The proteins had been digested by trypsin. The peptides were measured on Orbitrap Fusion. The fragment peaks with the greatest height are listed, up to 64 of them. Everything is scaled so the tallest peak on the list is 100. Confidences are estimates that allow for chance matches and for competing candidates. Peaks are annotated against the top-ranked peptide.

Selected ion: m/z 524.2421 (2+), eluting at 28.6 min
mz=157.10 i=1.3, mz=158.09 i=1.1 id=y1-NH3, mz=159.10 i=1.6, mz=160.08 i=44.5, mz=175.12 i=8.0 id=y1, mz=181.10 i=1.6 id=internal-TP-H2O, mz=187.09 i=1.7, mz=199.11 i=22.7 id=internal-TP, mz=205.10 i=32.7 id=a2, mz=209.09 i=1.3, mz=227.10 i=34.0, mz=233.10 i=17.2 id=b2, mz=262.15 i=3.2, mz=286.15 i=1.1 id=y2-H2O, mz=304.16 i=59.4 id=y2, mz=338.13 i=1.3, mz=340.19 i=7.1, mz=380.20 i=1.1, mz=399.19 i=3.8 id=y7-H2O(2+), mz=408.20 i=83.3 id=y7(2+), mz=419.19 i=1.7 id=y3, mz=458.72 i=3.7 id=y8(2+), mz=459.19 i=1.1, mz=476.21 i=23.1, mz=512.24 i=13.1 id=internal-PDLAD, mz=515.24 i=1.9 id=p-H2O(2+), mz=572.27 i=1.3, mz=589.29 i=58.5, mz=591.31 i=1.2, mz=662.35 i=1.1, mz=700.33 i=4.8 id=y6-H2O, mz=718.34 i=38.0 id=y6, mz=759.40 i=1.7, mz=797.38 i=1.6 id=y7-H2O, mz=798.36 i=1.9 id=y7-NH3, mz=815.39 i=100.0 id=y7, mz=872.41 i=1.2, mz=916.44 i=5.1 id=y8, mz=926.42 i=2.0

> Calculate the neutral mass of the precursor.
The m/z less the proton mass (1.00728), all multiplied by 2, is 1046.470 Da.

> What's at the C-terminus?
Residue: arginine (R).

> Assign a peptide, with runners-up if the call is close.
MTPDLADER (confidence 0.99)

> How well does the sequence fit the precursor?
With a calculated m/z of 524.2424, the error comes to -0.6 ppm.